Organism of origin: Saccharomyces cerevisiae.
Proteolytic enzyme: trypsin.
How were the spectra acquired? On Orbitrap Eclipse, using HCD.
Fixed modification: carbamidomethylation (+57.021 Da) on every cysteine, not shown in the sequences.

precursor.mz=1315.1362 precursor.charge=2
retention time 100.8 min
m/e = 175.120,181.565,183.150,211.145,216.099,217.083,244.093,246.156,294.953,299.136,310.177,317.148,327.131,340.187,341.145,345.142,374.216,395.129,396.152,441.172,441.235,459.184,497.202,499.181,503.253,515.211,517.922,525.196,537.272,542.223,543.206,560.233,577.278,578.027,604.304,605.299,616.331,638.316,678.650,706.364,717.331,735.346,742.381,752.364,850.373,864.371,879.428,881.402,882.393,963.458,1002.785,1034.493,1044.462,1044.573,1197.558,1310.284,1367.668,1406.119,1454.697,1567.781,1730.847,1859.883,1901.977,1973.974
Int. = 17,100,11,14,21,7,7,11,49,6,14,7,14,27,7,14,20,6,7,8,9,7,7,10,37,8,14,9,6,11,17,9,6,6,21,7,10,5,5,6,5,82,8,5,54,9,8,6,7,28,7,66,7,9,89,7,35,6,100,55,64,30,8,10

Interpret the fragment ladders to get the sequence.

The precursor at m/z 1315.1362, charge 2+, has a neutral mass of 2628.258 Da.

y series, C-terminal end first, starting from the mass of water plus a proton (19.018):
y1 175.120: +156.102 = R
y2 246.156: +71.036 = A
y3 374.216: +128.060 = Q
y4 503.253: +129.037 = E
y5 604.304: +101.051 = T
y6 735.346: +131.042 = M
y7 850.373: +115.027 = D
y8 963.458: +113.085 = L/I
y9 1034.493: +71.035 = A
y10 1197.558: +163.065 = Y
y? 1367.668: +170.110 = a gap that could be A + V, or G + L/I
y? 1454.697: +87.029 = S
y? 1567.781: +113.084 = L/I
y? 1730.847: +163.066 = Y
y? 1859.883: +129.036 = E
Remainder from the last y ion to MH+: 769.38 = unidentified residues

b-ion ladder, read starting at the N-terminus, from a single proton (1.007):
b? 244.093: +243.086 = a gap that could be D + Q, or E + N, or G + W
b? 345.142: +101.049 = T
b? 459.184: +114.042 = N
b? 560.233: +101.049 = T

Across the two ladders, b 560.233 to the complement of y 1859.883: 210.16 = a gap that could be L/I + P

Reading, N- to C-terminus: (243.086 Da)TNT(210.16 Da)EYLS(170.110 Da)YALDMTEQAR (unresolved stretches are given as masses). L stands for leucine or isoleucine, which have the same mass.

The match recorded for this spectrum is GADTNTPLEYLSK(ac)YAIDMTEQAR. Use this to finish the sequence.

GAD weighs 243.086, for the gap of 243.086.
PL weighs 210.137, for the gap of 210.16.
K(ac) weighs 170.106, for the gap of 170.110.
Whole peptide: calculated 2628.238 Da, measured 2628.258.

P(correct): 99%
Peaks accounted for: y1 (175.12) | int. PL-28 (183.15) | int. PL (211.15) | a3 (216.10) | int. DT (217.08) | b3 (244.09) | y2 (246.16) | a4 (317.15) | b4-18 (327.13) | int. PLE (340.19) | b4 (345.14) | y3 (374.22) | b5-18 (441.17) | int. TPLE (441.24) | b5 (459.18) | y4 (503.25) | b6-18 (542.22) | b6-17 (543.21) | b6 (560.23) | y5 (604.30) | int. PLEYL (616.33) | y6-18 (717.33) | y6 (735.35) | b8-18 (752.36) | y7 (850.37) | b9-18 (881.40) | b9-17 (882.39) | y8 (963.46) | y9 (1034.49) | b10-18 (1044.46) | y10 (1197.56) | y11 (1367.67) | y12 (1454.70) | y13 (1567.78) | y14 (1730.85) | y15 (1859.88)